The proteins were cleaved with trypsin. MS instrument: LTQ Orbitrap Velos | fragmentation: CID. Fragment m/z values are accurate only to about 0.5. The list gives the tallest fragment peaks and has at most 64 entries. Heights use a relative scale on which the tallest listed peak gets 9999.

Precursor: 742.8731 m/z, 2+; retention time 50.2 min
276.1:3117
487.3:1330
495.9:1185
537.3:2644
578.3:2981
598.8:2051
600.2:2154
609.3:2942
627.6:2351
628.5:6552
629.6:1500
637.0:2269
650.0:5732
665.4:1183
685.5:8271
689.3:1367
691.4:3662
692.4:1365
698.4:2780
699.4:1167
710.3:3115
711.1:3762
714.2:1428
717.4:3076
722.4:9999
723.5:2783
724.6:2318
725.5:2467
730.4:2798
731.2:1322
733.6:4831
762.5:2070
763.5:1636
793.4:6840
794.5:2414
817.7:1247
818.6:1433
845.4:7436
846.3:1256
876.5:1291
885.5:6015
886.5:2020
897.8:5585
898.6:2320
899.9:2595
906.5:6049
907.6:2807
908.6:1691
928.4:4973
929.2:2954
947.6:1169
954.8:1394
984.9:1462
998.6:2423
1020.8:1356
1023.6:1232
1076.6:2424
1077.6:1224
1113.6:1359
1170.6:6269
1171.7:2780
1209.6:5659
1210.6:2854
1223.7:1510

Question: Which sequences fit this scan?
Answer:
#1 DAKGDIYIFADTR - secure

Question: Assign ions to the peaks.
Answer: y2 276.1; b5 487.3; b6 600.2; y5 609.3; y11(2+) 650.0; y12(2+) 685.5; y6 722.4; y6 iso1 723.5; parent-18(2+) 733.6; b8 876.5; y7 885.5; y7 iso1 886.5; y8 998.6; b9 1023.6; b10-18 1076.6; b10-18 iso1 1077.6; y9 1113.6; y10 1170.6; y10 iso1 1171.7; b11 1209.6; b11 iso1 1210.6

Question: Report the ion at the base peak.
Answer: The ion y6 accounts for m/z 722.4: the last 6 residues (IFADTR), charge 1+.

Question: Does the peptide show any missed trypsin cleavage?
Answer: Missed after K3; count 1.

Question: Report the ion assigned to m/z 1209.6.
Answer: Assignment for m/z 1209.6: b11, i.e. the first 11 residues (DAKGDIYIFAD), charge 1+.